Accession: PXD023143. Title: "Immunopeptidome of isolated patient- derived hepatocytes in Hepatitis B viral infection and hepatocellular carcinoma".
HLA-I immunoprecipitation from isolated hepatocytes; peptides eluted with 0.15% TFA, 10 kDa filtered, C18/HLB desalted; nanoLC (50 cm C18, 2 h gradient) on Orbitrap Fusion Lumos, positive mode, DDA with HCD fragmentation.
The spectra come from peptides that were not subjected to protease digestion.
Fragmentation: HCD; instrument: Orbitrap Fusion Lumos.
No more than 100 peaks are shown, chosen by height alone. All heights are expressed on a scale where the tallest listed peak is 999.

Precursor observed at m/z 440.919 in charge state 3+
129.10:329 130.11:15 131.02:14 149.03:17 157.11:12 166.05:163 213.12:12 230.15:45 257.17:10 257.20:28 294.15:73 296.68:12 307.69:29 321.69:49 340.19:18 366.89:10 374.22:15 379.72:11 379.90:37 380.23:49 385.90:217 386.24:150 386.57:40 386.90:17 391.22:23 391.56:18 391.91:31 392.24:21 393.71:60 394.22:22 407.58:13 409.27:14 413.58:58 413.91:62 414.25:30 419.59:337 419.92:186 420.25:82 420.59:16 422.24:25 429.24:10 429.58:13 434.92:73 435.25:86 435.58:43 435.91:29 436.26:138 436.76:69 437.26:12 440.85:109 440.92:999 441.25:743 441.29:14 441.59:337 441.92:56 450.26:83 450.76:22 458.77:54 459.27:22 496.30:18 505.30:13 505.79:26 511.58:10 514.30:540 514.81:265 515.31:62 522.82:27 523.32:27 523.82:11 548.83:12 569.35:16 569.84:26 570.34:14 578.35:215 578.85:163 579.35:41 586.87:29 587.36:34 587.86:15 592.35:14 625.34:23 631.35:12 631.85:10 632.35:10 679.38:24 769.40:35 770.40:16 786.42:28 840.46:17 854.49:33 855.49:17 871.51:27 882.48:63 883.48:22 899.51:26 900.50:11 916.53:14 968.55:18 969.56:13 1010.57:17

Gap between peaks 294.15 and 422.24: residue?
They sit 128.09 apart, and that matches lysine (K) (residue mass 128.09).

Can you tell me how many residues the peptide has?
Number of residues: 11.

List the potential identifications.
- RRISESGIKKM[Oxidation] (0.99)

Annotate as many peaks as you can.
b2++	157.11
y1+	166.05
y2-CH4SO+	230.15
b4++	257.17
int. KK	257.20
y2+	294.15
y5++	296.68
b5++	321.69
y6++	340.19
int. SGIK	386.24
b7++	393.71
b7++ isotope	394.22
b3-NH3+	409.27
precursor-CH4SO+++	419.59
precursor-CH4SO+++ isotope	419.92
precursor-CH4SO+++ 2nd isotope	420.25
precursor-CH4SO+++ 3rd isotope	420.59
y3+	422.24
precursor-H2O+++	434.92
precursor-NH3+++	435.25
precursor-NH3+++ isotope	435.58
precursor-NH3+++ 2nd isotope	435.91
precursor+++	440.92
precursor+++ isotope	441.25
precursor+++ 2nd isotope	441.59
precursor+++ 3rd isotope	441.92
b8++	450.26
b8++ isotope	450.76
b4-NH3+	496.30
b9-H2O++	505.30
b9-NH3++	505.79
b9++	514.30
b9++ isotope	514.81
b9++ 2nd isotope	515.31
b10-H2O++	569.35
b10-NH3++	569.84
b10-NH3++ isotope	570.34
b10++	578.35
b10++ isotope	578.85
b10++ 2nd isotope	579.35
y5+	592.35
b5-NH3+	625.34
y6+	679.38
b7-NH3+	769.40
b7-NH3+ isotope	770.40
b7+	786.42
a8+	871.51
b8-NH3+	882.48
b8-NH3+ isotope	883.48
b8+	899.51
b8+ isotope	900.50
b9-NH3+	1010.57

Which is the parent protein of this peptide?
Exocyst complex component 4 (EXOC4, Q96A65), residues 860 to 870.

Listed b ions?
b2, b4, b5, b7, b8, b9 and b10.

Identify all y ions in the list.
y1, y2, y3, y5 and y6.